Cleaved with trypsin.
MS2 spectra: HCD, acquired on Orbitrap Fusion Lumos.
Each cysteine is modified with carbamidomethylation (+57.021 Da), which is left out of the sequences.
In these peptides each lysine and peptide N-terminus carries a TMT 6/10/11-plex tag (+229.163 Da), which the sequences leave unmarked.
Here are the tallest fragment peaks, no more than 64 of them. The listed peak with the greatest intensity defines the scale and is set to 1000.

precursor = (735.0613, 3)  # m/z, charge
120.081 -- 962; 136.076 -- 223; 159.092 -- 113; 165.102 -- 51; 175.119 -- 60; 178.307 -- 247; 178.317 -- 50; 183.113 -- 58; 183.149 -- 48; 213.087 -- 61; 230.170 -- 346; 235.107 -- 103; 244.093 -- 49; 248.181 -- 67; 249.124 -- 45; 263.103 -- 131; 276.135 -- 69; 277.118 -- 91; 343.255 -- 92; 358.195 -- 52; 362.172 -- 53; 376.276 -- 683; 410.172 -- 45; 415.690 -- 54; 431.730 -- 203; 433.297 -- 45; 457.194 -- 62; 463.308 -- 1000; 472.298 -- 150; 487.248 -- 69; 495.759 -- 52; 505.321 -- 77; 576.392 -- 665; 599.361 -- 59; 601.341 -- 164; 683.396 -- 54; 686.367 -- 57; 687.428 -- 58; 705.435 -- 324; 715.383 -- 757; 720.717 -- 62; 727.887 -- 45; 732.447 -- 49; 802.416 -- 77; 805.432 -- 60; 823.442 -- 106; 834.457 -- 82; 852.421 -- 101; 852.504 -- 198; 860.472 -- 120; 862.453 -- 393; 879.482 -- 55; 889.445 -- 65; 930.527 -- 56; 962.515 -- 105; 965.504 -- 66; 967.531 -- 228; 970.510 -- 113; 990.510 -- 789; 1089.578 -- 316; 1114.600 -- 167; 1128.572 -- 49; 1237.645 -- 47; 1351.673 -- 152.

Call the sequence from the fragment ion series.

The neutral mass calculated from the precursor m/z 735.0613 and charge 3+ is 2202.162 Da.

y series (read from the C-terminus; start 19.018, water plus a proton):
y1 376.276: +357.258 = K(+229.16)
y2 463.308: +87.032 = S
y3 576.392: +113.084 = L/I
y4 705.435: +129.043 = E
y5 852.504: +147.069 = F
y6 967.531: +115.027 = D
y7 1114.600: +147.069 = F
Spacing between the final y ion and MH+: 1088.57 = an unread stretch

From the N-terminus, the b series, with one proton (1.007) as its origin:
b1 343.255: +342.248 = L/I with the terminal +229.16
b2 472.298: +129.043 = E
b3 601.341: +129.043 = E
b4 715.383: +114.042 = N
b5 862.453: +147.070 = F
b6 990.510: +128.057 = Q
b7 1089.578: +99.068 = V
b9 1351.673: +262.095 = a gap (could be D + F, or M + M, in either order)

The assignment is LEENFQVFDFELSK, and calculation gives its mass as 2202.161 Da. The mass differences alone cannot distinguish L from I.

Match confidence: 99%
Matched peaks:
* 463.308 = y2
* 120.081 = Imm-F
* 990.510 = b6
* 715.383 = b4
* 376.276 = y1
* 576.392 = y3
* 862.453 = b5
* 230.170 = whole tag
* 705.435 = y4
* 1089.578 = b7
* 967.531 = y6
* 852.504 = y5
* 1114.600 = y7
* 601.341 = b3
* 1351.673 = b9
* 472.298 = b2
* 263.103 = internal FD
* 962.515 = a6
* 235.107 = internal FD-CO
* 343.255 = b1
* 277.118 = internal FE
* 834.457 = a5
* 276.135 = internal FQ
* 687.428 = y4-H2O
* 362.172 = internal VFD
* 244.093 = internal EN
* 249.124 = internal FE-CO
* 410.172 = internal FDF